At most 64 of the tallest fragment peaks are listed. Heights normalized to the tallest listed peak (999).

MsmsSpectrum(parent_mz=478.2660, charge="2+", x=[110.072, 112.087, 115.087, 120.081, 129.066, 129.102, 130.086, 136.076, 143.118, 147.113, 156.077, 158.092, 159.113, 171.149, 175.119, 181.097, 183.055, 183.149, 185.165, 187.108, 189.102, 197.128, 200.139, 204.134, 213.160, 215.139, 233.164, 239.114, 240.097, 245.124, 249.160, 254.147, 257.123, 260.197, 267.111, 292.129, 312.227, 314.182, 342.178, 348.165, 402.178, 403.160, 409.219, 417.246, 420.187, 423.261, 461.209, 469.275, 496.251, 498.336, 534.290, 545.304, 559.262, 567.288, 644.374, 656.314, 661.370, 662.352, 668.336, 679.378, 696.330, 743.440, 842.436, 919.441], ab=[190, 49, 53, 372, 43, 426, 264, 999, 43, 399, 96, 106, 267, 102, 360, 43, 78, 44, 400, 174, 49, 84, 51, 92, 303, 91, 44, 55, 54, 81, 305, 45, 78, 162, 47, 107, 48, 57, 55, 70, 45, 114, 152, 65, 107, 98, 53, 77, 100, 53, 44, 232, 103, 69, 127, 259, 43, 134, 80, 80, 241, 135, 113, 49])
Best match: LYQQYLK, probability 0.98
Molecular formula: C46H70N10O12
Calculated mass: 954.5175 Da
Error: -0.0 ppm
Intensity explained: 39%
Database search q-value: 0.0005
Neutral mass: 954.517 Da
Termini: one end was not made by the enzyme
Order not fixed by the main ion series: none
Peak assignments: 129.102 (y1-H2O+), 130.086 (y1-NH3+), 136.076 (imm Y), 147.113 (y1+), 249.160 (a2+), 260.197 (y2+), 420.187 (internal YQQ), 423.261 (y3+), 534.290 (y4-NH3+), 662.352 (y5-NH3+), 668.336 (a5+), 679.378 (y5+), 696.330 (b5+), 842.436 (y6+)

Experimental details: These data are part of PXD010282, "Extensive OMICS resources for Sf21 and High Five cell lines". Species listed for the study: Spodoptera frugiperda and Trichoplusia ni. Sample details: strain: Sf21; material: cells; extract: tryptic peptides, high pH reversed-phase prefractionated; method: MaxQuant Andromeda peak list, HCD FTMS. The digesting enzyme was trypsin. Fragment peaks have been charge-reduced to 1+ wherever their charge could be determined.